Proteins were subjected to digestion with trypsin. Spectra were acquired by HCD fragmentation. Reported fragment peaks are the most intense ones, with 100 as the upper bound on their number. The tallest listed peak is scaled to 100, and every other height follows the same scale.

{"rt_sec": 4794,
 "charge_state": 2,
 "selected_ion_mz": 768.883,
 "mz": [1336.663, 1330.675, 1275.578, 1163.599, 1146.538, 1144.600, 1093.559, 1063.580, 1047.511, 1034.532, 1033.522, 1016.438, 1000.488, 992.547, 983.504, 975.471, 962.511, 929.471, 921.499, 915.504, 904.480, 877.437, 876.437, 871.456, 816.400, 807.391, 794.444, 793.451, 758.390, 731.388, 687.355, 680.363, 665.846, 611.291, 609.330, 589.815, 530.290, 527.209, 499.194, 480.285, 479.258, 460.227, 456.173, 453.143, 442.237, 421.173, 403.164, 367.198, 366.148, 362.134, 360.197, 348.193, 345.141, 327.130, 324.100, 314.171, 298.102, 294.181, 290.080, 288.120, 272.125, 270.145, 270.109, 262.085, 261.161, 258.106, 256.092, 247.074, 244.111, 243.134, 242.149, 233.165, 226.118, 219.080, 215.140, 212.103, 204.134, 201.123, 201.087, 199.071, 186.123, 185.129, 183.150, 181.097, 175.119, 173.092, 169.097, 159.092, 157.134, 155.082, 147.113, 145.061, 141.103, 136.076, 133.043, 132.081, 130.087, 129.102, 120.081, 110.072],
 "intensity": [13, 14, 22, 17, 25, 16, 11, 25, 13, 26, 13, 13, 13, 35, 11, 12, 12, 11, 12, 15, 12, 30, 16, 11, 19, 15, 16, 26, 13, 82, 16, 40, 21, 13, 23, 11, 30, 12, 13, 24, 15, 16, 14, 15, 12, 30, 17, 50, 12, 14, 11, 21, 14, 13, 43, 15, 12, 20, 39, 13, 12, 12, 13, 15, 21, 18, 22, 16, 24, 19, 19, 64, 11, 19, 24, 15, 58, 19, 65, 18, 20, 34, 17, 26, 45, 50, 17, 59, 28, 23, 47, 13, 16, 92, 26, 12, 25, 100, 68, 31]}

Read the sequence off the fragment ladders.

The precursor ion (m/z 768.883, charge 2+) has a neutral mass of 1535.751 Da.

The y series is read from the C-terminus and starts from water plus a proton (19.018):
y1 147.113: +128.095 = K
y2 204.134: +57.021 = G
y3 367.198: +163.064 = Y
y4 480.285: +113.087 = L/I
y5 609.330: +129.045 = E
y6 680.363: +71.033 = A
y7 793.451: +113.088 = L/I
y8 921.499: +128.048 = Q
y9 992.547: +71.048 = A
y10 1063.580: +71.033 = A
y(n) 1336.663: +273.083 = an unread stretch
Difference between MH+ and the last y ion: 200.10 = possibly A + E

b series, N-terminal end first, starting from the mass of a proton (1.007):
b2 201.087: +200.080 = possibly A + E
b3 258.106: +57.019 = G
b4 345.141: +87.035 = S

Given the precursor mass, the b ion at 345.141 and the y ion at 1063.580 break bonds that are 129.05 apart: E

These steps get as far as [200.080 Da]GSEAAQLAELYGK, leaving the gaps open. Mass does not tell L from I, so L stands for either.

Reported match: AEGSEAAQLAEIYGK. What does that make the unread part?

Gap 200.080 -> AE (200.080)
Calculated mass 1535.747 Da; observed 1535.751 Da.

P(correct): 0.99
Ion assignments:
129.102  y1-H2O
136.076  imm(Y)
201.087  b2
204.134  y2
173.092  a2
367.198  y3
147.113  y1
680.363  y6
992.547  y9
793.451  y7
1063.580  y10
130.087  y1-NH3
480.285  y4
609.330  y5
186.123  y2-H2O
258.106  b3
314.171  internal LAE
456.173  b5-H2O
345.141  b4
288.120  internal SEA
1336.663  y13
327.130  b4-H2O
270.109  internal SEA-H2O
921.499  y8
527.209  b6-H2O
272.125  internal EAA
904.480  y8-NH3